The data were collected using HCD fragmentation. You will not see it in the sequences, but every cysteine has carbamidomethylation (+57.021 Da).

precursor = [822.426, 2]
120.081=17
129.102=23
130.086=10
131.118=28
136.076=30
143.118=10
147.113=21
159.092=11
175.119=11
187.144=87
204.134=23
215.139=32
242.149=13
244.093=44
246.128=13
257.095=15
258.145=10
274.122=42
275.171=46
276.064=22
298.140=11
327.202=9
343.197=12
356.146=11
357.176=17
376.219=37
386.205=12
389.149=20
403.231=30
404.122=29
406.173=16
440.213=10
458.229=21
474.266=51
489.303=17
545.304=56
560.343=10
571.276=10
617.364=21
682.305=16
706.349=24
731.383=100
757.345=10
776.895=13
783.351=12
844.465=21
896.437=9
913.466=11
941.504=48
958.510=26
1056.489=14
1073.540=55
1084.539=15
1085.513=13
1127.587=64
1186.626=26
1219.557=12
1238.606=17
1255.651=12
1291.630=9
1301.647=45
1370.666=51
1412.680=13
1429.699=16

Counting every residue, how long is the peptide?
Peptide length = 15 residues.

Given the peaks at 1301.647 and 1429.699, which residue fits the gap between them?
The gap equals 128.052 and corresponds to glutamine (Q), which has a residue mass of 128.059.

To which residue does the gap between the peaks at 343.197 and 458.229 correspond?
It works out to 115.032, which fits aspartate (D) (residue mass 115.027).

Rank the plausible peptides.
TLQDLDNIWAAQAGK
Match confidence: very high, 99%

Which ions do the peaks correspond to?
{"y7": 731.383, "a2": 187.144, "y6": 545.304, "y10": 1073.540, "y5": 474.266, "y3": 275.171, "y12": 1301.647, "internal QD": 244.093, "b2": 215.139, "y4": 403.231, "y11": 1186.626, "y9": 958.510, "y13-H2O++": 706.349, "y1-H2O": 129.102, "y2": 204.134, "b4": 458.229, "y8": 844.465, "y1": 147.113, "internal LQD": 357.176, "y13": 1429.699, "y13-NH3": 1412.680, "internal LQ": 242.149, "b7-NH3": 783.351, "b3": 343.197, "y4-NH3": 386.205, "b8": 913.466, "immonium W": 159.092, "y3-NH3": 258.145, "y1-NH3": 130.086, "b4-H2O": 440.213, "b8-NH3": 896.437}

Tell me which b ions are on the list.
b2, b3, b4 and b8.